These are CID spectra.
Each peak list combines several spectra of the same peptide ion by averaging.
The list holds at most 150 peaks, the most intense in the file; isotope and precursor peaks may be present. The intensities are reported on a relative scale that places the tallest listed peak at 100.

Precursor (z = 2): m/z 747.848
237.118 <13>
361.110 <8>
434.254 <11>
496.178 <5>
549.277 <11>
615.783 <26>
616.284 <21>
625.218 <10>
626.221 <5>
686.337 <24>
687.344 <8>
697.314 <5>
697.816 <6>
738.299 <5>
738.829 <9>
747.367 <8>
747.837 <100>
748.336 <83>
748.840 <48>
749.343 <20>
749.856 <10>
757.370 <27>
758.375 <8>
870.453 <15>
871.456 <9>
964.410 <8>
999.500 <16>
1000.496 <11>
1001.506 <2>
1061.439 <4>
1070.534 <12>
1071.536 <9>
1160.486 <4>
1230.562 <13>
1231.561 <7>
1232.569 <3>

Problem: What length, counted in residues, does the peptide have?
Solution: It contains 13 residues.

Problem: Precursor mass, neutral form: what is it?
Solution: Taking the proton mass 1.00728 off the m/z and then multiplying by 2 gives 1493.681 Da.

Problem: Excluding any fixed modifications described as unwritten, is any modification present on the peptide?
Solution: Yes. To be listed: carbamidomethylation on C3 and deamidation on N9.

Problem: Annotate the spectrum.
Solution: y_4 at 434.25; y_5 +N(deam) at 549.28; y_6 +H at 686.34; y_7 +A at 757.37; y_8 +I at 870.45; y_9 +E at 999.50; y_10 +A at 1070.53; y_11 +C(cam) at 1230.56; y_11(2+) at 615.78; y_12(2+) +Y at 697.31; b_4 at 496.18; b_5 +E at 625.22; b_6 +I at 738.30; b_10 at 1160.49; a_2 at 237.12; prec-H2O(2+) at 738.83; prec(2+) at 747.84; internal C(cam)AE at 361.11; y_11(2+) isotope at 616.28; b_5 isotope at 626.22; y_6 isotope at 687.34; y_12(2+) isotope at 697.82; prec(2+) isotope at 748.34; prec(2+) 2nd isotope at 748.84; prec(2+) 3rd isotope at 749.34; y_7 isotope at 758.38; y_8 isotope at 871.46; y_9 isotope at 1000.50; y_9 2nd isotope at 1001.51; y_10 isotope at 1071.54; y_11 isotope at 1231.56; y_11 2nd isotope at 1232.57

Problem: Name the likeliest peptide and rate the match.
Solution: TYC(cam)AEIAHN(deam)VSTK
Reliability: 0.99

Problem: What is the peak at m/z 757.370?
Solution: Assignment for m/z 757.370: y_7, i.e. the last 7 residues (AHNVSTK), charge 1+.

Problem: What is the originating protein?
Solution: Large ribosomal subunit protein eL32 (RPL32, P51421), residues 1 to 13.

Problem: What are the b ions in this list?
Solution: b4, b5, b6 and b10.

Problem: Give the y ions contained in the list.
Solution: y4, y5, y6, y7, y8, y9, y10, y11 and y12.